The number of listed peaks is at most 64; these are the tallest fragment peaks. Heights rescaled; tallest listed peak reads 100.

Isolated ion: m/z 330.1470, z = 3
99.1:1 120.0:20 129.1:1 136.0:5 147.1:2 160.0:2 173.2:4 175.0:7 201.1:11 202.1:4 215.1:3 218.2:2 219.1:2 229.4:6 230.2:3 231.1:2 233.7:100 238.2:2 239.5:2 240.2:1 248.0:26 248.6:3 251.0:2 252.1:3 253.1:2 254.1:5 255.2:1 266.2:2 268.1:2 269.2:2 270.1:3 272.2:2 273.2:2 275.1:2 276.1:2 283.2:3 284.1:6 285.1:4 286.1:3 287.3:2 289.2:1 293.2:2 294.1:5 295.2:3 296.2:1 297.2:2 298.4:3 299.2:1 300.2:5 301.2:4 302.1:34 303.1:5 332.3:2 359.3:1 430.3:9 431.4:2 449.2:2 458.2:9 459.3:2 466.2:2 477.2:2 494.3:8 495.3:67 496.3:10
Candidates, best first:
1. SC[+57.0215]SC[+57.0215]FLSK: medium, 70%
Observed mass: 987.419 Da
Explained peaks:
  120.0 imm(F)
  494.3 y4
  495.3 b4
  496.3 b4 M+1

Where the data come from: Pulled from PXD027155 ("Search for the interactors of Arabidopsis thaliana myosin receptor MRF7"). Organism of origin: Arabidopsis thaliana. Sample details: strain: Col-0; material: whole seedlings; genotype: overexpression of GFP-MRF7; treatment: GFP-Trap pull-down; time: 2 weeks; medium: half-strength MS agar; extract: GFP-Trap co-immunoprecipitate, in-gel trypsin digest. Protease for the digest: trypsin. Instrument and fragmentation method: LTQ Orbitrap Velos, CID. Fragments were measured at unit resolution, so match them within 0.5 m/z.